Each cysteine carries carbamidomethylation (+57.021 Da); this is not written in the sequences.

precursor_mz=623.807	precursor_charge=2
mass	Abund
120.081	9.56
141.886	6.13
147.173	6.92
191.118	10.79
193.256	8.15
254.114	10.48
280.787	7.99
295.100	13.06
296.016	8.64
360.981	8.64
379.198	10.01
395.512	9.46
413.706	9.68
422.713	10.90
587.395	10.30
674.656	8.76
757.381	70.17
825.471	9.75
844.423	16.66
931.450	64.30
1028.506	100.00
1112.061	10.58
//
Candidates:
#1 AFPSSPEEQVR: 90%
Elemental formula: C54H83N15O19
Explained intensity: 72%
Peak annotations: 120.081 is Imm-F | 191.118 is a2 | 379.198 is y6 2+ | 413.706 is y7-H2O 2+ | 422.713 is y7 2+ | 757.381 is y6 | 844.423 is y7 | 931.450 is y8 | 1028.506 is y9

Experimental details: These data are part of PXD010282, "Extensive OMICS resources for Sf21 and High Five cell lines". Species listed for the study: Spodoptera frugiperda and Trichoplusia ni. Sample conditions: strain: High Five; material: cells; extract: tryptic peptides, high pH reversed-phase prefractionated; method: MaxQuant Andromeda peak list, HCD FTMS. Digestion was done with trypsin. Multiply charged fragments may be listed at their singly charged m/z, since the data were charge-deconvoluted.